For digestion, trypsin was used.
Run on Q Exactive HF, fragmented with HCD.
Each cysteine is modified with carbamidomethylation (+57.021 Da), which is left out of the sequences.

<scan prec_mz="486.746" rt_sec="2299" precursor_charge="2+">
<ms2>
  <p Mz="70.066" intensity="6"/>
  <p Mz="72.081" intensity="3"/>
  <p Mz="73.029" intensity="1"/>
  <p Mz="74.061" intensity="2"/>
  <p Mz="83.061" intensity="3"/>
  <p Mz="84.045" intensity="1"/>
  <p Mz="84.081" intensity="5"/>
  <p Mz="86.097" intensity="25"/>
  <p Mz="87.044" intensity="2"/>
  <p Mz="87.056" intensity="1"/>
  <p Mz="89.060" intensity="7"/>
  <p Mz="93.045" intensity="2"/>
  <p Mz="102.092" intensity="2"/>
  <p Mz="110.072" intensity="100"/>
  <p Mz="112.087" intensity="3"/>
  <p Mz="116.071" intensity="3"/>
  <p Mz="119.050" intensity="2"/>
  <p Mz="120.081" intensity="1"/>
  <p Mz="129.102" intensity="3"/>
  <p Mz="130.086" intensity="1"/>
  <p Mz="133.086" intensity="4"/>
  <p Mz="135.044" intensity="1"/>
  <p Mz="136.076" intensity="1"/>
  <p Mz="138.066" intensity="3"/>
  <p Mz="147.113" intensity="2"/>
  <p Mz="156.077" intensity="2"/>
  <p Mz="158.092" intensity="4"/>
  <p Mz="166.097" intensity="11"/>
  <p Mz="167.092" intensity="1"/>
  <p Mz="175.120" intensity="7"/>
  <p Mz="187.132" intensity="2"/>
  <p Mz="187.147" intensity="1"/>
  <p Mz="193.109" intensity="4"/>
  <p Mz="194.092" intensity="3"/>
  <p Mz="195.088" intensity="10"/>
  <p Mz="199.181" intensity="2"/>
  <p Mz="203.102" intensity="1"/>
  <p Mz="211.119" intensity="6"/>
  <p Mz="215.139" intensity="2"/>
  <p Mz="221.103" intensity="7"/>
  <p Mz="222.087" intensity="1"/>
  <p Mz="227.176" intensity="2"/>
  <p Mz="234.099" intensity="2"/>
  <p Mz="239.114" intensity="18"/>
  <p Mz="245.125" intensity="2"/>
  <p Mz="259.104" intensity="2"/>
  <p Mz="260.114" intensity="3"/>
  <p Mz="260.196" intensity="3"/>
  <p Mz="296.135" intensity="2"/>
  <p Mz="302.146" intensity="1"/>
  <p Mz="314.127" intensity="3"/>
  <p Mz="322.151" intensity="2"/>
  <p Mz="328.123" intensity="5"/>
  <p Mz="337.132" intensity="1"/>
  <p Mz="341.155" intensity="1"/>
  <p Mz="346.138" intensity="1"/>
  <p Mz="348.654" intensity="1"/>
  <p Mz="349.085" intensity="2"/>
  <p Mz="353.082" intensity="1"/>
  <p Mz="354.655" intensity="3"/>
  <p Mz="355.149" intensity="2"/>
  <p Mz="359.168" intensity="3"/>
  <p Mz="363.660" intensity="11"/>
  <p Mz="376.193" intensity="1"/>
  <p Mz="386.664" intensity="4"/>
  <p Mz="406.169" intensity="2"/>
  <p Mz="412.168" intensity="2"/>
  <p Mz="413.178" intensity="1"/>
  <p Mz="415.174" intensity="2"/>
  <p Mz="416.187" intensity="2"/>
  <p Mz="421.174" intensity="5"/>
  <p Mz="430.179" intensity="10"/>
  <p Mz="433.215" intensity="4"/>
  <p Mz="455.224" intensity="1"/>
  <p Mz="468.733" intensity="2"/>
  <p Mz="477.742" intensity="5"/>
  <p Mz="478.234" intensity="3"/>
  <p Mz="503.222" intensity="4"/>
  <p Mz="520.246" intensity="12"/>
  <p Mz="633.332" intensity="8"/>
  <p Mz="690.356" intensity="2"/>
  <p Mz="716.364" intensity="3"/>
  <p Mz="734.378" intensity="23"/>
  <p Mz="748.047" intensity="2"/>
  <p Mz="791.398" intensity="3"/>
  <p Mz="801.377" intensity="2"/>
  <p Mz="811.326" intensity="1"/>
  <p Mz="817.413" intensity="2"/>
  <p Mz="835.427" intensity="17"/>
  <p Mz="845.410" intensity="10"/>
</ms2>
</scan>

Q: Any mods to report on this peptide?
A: No modifications to list.

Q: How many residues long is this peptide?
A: 8 residues in total.

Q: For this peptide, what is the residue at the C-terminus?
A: Lysine [K].

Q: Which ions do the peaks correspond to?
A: 147.113 y1, 633.332 y5, 734.378 y6, 835.427 y7, 239.114 b2, 129.102 y1-H2O, 130.086 y1-NH3, 716.364 y6-H2O, 817.413 y7-H2O, 221.103 b2-H2O, 322.151 b3-H2O, 354.655 b6-NH3^2+, 211.119 a2, 477.742 parent-H2O^2+, 478.234 parent-NH3^2+, 203.102 int TT, 74.061 imm. T, 84.081 imm. K-NH3, 87.056 imm. N, 110.072 imm. H, 112.087 imm. R-NH3

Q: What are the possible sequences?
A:
1. HTTNDRTK	95%

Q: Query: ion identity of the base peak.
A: m/z 110.072 is labelled imm. H, which refers to the immonium ion of histidine.

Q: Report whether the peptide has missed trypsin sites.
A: 1 left uncut: after R6.

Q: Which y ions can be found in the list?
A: y1, y5, y6 and y7.

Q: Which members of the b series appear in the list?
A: b2.